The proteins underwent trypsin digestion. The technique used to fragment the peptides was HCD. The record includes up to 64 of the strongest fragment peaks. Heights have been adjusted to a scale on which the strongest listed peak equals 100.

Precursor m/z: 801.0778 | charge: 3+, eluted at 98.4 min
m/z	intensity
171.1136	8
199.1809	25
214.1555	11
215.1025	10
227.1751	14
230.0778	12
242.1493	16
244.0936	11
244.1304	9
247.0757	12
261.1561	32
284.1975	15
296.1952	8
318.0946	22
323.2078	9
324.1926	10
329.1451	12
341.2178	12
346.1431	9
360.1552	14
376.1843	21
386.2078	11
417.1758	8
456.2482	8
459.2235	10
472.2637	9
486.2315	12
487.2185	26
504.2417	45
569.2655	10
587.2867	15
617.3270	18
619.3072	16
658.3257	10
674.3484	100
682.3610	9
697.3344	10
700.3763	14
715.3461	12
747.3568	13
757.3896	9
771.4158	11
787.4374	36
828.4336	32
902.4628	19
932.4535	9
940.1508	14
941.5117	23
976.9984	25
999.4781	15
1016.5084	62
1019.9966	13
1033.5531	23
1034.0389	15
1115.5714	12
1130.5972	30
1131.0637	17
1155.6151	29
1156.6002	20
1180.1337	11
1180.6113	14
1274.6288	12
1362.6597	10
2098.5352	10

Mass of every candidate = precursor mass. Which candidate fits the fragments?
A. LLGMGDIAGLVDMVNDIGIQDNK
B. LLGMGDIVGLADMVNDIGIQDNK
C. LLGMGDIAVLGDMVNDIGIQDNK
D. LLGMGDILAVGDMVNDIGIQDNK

Best fit: A
Matches (b and y ions) = 18 for A, 15 for B, 16 for C and 15 for D.

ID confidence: 98%
Identified fragments:
674.35: y6
1016.51: y9
504.24: y4
787.44: y7
261.16: y2
828.43: b9
1155.62: b12
487.22: y4-NH3
199.18: a2
941.51: b10
376.18: y3
902.46: y8
617.33: y5
242.15: internal IQ
284.20: b3
999.48: y9-NH3
587.29: b6
227.18: b2
700.38: b7
486.23: y4-H2O
341.22: internal AGLV
247.08: internal DM
329.15: internal VND
230.08: internal ND
1115.57: y10
244.09: internal QD
771.42: b8
214.16: internal IQ-CO
215.10: internal VD
472.26: b5
346.14: internal VDM
682.36: b7-H2O
244.13: y2-NH3
171.11: internal LG